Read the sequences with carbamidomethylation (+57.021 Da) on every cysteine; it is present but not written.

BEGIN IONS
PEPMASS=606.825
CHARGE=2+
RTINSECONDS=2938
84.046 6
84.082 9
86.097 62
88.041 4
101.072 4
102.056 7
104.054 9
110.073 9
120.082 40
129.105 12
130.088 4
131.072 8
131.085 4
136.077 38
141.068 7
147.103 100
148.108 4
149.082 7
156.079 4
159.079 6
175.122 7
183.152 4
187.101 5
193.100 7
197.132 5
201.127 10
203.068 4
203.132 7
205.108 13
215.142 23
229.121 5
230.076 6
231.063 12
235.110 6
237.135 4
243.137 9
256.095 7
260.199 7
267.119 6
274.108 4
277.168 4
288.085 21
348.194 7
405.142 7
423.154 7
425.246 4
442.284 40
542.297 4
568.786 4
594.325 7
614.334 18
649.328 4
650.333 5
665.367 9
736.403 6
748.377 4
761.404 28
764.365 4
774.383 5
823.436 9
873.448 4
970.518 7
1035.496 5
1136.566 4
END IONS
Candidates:
- EIFSAAGAAFTK - 75%
- other - 25%
Fragment assignments:
84.046 → immonium E-H2O
84.082 → immonium K-NH3
86.097 → immonium L/I
102.056 → a1
120.082 → immonium F
130.088 → y1-NH3
215.142 → a2
243.137 → b2
348.194 → int. IFS
542.297 → y11^2
594.325 → y6
665.367 → y7
736.403 → y8
823.436 → y9
970.518 → y10

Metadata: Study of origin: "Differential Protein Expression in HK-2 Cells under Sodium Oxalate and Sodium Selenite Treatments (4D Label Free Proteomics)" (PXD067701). Organism of origin: Homo sapiens. The sample: strain: HK-2; material: cells. Digestion: trypsin. These are HCD spectra acquired on Q Exactive.